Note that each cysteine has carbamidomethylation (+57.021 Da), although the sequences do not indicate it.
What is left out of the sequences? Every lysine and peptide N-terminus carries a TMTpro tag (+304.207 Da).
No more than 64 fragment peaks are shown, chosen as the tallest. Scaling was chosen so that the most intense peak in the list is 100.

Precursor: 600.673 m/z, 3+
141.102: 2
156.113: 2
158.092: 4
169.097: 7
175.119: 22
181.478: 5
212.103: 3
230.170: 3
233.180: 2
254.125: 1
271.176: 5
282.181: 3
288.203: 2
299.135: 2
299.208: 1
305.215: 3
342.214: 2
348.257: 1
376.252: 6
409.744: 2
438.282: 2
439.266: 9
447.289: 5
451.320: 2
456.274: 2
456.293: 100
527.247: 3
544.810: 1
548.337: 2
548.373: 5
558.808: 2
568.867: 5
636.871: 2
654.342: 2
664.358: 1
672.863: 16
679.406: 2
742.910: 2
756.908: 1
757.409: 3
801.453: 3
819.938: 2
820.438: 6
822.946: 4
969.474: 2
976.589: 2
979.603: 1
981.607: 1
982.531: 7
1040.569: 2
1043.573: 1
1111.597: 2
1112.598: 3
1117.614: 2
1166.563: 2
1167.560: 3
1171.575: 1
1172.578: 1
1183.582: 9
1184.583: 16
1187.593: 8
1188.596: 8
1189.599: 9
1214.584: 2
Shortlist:
#1 AATNRPNSIDPALR: confident
Modifications: only the fixed ones
Elemental formula: C70[13C]7H131N23[15N]2O24
Taxon: Homo sapiens
Measured neutral mass: 1798.997 Da
Termini: one end was not made by the enzyme
Labelled peaks:
141.102: 2 (internal PA-CO)
156.113: 2 (unknown)
158.092: 4 (y1-NH3)
169.097: 7 (internal PA)
175.119: 22 (y1)
181.478: 5 (unknown)
212.103: 3 (internal PN)
230.170: 3 (unknown)
233.180: 2 (unknown)
254.125: 1 (unknown)
271.176: 5 (y2-NH3)
282.181: 3 (internal PAL)
288.203: 2 (y2)
299.135: 2 (internal PNS)
299.208: 1 (unknown)
305.215: 3 (whole tag)
342.214: 2 (y3-NH3)
348.257: 1 (a1)
376.252: 6 (b1)
409.744: 2 (b5++)
438.282: 2 (y4-H2O)
439.266: 9 (y4-NH3)
447.289: 5 (b2)
451.320: 2 (unknown)
456.274: 2 (unknown)
456.293: 100 (y4)
527.247: 3 (internal PNSID)
544.810: 1 (unknown)
548.337: 2 (b3)
548.373: 5 (unknown)
558.808: 2 (b8++)
568.867: 5 (unknown)
636.871: 2 (unknown)
654.342: 2 (unknown)
664.358: 1 (unknown)
672.863: 16 (b10++)
679.406: 2 (unknown)
742.910: 2 (unknown)
756.908: 1 (b12++)
757.409: 3 (unknown)
801.453: 3 (b5-NH3)
819.938: 2 (unknown)
820.438: 6 (unknown)
822.946: 4 (unknown)
969.474: 2 (unknown)
976.589: 2 (unknown)
979.603: 1 (unknown)
981.607: 1 (unknown)
982.531: 7 (y9)
1040.569: 2 (unknown)
1043.573: 1 (unknown)
1111.597: 2 (unknown)
1112.598: 3 (unknown)
1117.614: 2 (unknown)
1166.563: 2 (unknown)
1167.560: 3 (unknown)
1171.575: 1 (unknown)
1172.578: 1 (unknown)
1183.582: 9 (unknown)
1184.583: 16 (unknown)
1187.593: 8 (unknown)
1188.596: 8 (unknown)
1189.599: 9 (unknown)
1214.584: 2 (unknown)

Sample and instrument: Organisms in this study: Homo sapiens and Mus musculus. Conditions of this sample: run type: fraction series; material: hippocampus; tmt channels: wild type and Crbn knockout mice (4 each); fraction: 4. Proteins were cut into peptides with trypsin. Fragmentation: HCD; instrument: Orbitrap Eclipse.